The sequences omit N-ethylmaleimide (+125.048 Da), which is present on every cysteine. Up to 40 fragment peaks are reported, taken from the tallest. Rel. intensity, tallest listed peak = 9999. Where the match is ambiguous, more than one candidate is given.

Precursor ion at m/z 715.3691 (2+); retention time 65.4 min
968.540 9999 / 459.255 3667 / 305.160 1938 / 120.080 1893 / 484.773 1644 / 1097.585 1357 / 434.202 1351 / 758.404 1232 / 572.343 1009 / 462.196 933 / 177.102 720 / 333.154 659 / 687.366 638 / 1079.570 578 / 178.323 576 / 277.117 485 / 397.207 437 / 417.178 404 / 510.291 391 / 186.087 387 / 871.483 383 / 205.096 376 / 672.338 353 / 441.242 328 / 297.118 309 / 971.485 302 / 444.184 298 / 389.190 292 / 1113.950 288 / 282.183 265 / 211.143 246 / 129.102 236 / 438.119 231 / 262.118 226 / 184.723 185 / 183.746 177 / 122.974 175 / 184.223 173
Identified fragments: 120.08: immonium F; 129.10: y1-H2O; 177.10: GF-CO internal; 186.09: b3; 205.10: GF internal; 211.14: PL internal; 262.12: GGF internal; 277.12: FE internal; 282.18: PLA internal; 305.16: a4; 333.15: b4; 397.21: PLAD internal; 434.20: a5; 441.24: y4-H2O; 444.18: b5-H2O; 459.26: y4; 462.20: b5; 484.77: y9++; 510.29: PLADL internal; 572.34: y5; 672.34: b7; 687.37: y6; 758.40: y7; 871.48: y8; 968.54: y9; 971.49: b10; 1079.57: y10-H2O; 1097.59: y10
Candidates:
  AGGFEPLADLPTNK: 99%
Chemical formula: C64H100N16O21; Mass error: -0.9 ppm; Intensity explained: 92%; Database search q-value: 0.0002; Neutral mass: 1428.724 Da

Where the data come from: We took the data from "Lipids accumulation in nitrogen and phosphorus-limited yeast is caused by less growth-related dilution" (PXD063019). The study's record names Yarrowia lipolytica and Rhodotorula toruloides. The protein sample was treated with trypsin for digestion. Fragment ions were generated by HCD.